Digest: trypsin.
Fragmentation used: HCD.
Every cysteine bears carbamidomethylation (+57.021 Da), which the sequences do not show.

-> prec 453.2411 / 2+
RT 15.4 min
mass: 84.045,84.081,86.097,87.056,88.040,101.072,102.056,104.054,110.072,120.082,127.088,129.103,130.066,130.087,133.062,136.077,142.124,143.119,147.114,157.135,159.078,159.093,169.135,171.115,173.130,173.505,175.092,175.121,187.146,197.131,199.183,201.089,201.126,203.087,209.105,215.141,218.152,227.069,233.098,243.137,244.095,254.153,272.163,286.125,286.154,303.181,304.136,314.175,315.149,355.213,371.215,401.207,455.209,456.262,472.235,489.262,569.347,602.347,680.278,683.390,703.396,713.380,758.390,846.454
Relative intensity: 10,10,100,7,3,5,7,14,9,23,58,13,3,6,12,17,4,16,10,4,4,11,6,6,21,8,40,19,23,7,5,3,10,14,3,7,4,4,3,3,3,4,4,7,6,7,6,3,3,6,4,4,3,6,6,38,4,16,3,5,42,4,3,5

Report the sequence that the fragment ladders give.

With m/z 453.2411 and charge 2+, the precursor has a neutral mass of 904.468 Da.

y series read C-terminus first; origin at water plus a proton (19.018):
y1 175.121: +156.103 = R
y2 303.181: +128.060 = Q
y3 489.262: +186.081 = W
y4 602.347: +113.085 = L/I
y5 703.396: +101.049 = T
Gap from the last y ion to MH+: 202.08 = possibly A + M, or D + S, or T + T (order not shown)

b series from the N-terminal end, starting value H+ (1.007):
b2 203.087: +202.080 = possibly A + M, or T + T (order not shown)
b3 304.136: +101.049 = T

Sequence with mass gaps: <202.080>TLWQR. Mass does not tell L from I, so L stands for either.

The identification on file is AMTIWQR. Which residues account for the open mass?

AM weighs 202.078, for the gap of 202.080.
Whole peptide: calculated 904.459 Da, measured 904.468.

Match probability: 0.99
Ion assignments: 86.097 is immonium L/I | 703.396 is y5 | 175.092 is a2 | 489.262 is y3 | 187.146 is int(TI-CO) | 175.121 is y1 | 602.347 is y4 | 203.087 is b2 | 104.054 is immonium M | 159.093 is immonium W | 84.045 is immonium Q-NH3 | 215.141 is int(TI) | 303.181 is y2 | 286.125 is b3-H2O | 197.131 is int(TI-H2O) | 304.136 is b3 | 472.235 is y3-NH3 | 286.154 is y2-NH3 | 101.072 is immonium Q | 315.149 is int(WQ) | 233.098 is int(MT)